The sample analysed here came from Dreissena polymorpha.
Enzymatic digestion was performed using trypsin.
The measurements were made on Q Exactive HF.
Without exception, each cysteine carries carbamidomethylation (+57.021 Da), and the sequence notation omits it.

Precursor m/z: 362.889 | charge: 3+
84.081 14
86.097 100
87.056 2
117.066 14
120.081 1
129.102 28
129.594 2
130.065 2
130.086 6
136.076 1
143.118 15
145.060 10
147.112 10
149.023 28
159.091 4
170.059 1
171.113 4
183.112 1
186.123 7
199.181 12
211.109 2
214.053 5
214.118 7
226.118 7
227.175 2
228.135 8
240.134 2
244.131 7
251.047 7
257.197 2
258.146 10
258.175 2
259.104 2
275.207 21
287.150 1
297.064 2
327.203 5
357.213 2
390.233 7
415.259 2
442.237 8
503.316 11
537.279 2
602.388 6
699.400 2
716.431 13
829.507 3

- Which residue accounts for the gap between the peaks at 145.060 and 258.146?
  Taking the difference yields 113.086, in agreement with leucine or isoleucine (L/I), residue mass 113.084.

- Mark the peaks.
  147.112  y1 +K
275.207  y2 +K
390.233  y3 +D
503.316  y4 +L
602.388  y5 +V
716.431  y6 +N
829.507  y7 +I
415.259  y7(2+)
145.060  b2 +SG
258.146  b3 +L
129.102  y1-H2O
130.086  y1-NH3
257.197  y2-H2O
129.594  y2-NH3(2+)
699.400  y6-NH3
240.134  b3-H2O
117.066  a2
357.213  precursor-NH3(3+)
143.118  int(GL-CO)
171.113  int(GL)
186.123  int(NV-CO)
199.181  int(LI-CO)
214.118  int(NV)
227.175  int(LI)
228.135  int(IN)
327.203  int(INV)
84.081  Imm-K-NH3
86.097  Imm-L/I
87.056  Imm-N

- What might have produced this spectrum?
  * SGLINVLDKK (0.99)

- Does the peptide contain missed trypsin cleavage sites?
  1, on the C-terminal side of K9.

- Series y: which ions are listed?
  y1, y2, y3, y4, y5, y6 and y7.

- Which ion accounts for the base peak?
  The ion Imm-L/I gives the peak at m/z 86.097; it corresponds to the immonium ion of leucine or isoleucine.

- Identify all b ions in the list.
  b2 and b3.